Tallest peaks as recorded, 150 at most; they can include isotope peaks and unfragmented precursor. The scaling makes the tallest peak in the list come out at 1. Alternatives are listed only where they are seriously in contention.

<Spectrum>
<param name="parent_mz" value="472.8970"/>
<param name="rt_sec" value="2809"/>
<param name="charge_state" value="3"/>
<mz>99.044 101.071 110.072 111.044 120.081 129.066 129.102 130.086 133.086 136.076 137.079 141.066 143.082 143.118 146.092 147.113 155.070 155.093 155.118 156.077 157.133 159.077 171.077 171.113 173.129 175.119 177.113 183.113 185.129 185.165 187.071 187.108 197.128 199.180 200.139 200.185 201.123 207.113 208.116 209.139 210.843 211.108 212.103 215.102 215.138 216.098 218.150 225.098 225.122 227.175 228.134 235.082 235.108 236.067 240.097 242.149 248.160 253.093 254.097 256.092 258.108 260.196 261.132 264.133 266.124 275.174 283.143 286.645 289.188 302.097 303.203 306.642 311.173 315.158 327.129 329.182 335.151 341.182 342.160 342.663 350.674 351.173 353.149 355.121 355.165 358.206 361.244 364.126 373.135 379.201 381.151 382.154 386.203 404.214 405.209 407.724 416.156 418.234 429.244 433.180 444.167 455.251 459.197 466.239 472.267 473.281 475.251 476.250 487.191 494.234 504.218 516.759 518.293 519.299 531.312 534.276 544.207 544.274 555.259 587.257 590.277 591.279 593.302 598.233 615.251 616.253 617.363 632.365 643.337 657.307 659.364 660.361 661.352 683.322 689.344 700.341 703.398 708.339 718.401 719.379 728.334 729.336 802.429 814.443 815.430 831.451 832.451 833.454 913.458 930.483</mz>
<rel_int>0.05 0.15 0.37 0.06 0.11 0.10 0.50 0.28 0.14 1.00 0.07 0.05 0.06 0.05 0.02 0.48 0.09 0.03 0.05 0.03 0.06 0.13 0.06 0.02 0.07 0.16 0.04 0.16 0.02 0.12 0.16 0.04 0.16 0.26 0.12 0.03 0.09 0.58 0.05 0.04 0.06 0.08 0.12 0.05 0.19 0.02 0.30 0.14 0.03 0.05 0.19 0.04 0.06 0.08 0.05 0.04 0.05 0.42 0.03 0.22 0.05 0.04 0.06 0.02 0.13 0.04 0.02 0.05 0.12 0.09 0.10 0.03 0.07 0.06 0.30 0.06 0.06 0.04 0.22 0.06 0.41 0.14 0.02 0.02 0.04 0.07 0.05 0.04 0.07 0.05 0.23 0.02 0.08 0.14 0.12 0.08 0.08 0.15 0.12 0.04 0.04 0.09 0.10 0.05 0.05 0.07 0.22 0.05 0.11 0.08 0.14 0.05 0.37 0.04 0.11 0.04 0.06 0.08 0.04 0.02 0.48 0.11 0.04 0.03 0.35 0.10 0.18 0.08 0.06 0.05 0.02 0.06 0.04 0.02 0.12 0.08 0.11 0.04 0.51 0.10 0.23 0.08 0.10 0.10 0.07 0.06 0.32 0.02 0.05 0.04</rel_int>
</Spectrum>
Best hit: AYDHQLVDAS(fo)AAK - high
Molecular formula: C61H93N17O22; Mass error: +0.7 ppm; Explained intensity: 42%; Backbone bonds with an ion: 11 of 12; Order not fixed by the main ion series: A1-Y2
Annotation: imm. Y at 136.076; a2 at 207.113; y1-H2O at 129.102; y1 at 147.113; y6 at 590.277; imm. H at 110.072; b5 at 615.251; y2 at 218.150; y1-NH3 at 130.086; DHQ internal at 381.151; b6 at 728.334; y5 at 475.251; imm. Q at 101.071; y4 at 404.214; y2-H2O at 200.139; y3 at 289.188; y7 at 689.344; b4 at 487.191; y6 iso1 at 591.279; a4 at 459.197; b5 iso1 at 616.253; y8 at 802.429; y2-NH3 at 201.123; DAS(fo) internal at 302.097; DHQL internal at 494.234; y4-H2O at 386.203; b6 iso1 at 729.336; a6 at 700.341; YDH internal at 416.156; imm. Y iso1 at 137.079; DAS(fo)A internal at 373.135; b2 at 235.108; AS(fo)A-H2O internal at 240.097; AS(fo)A internal at 258.108; y9-NH3 at 913.458; y5 iso1 at 476.250; a2 iso1 at 208.116; y9 at 930.483; y10^2 at 534.276; a5 at 587.257; DHQ internal iso1 at 382.154

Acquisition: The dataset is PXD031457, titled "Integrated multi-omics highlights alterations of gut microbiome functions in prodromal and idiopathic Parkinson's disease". Sample details: organism: human gut metagenome; material: feces; clinical group: idiopathic REM sleep behaviour disorder. The peptides come from proteins digested with trypsin. Note that the instrument was Q Exactive HF.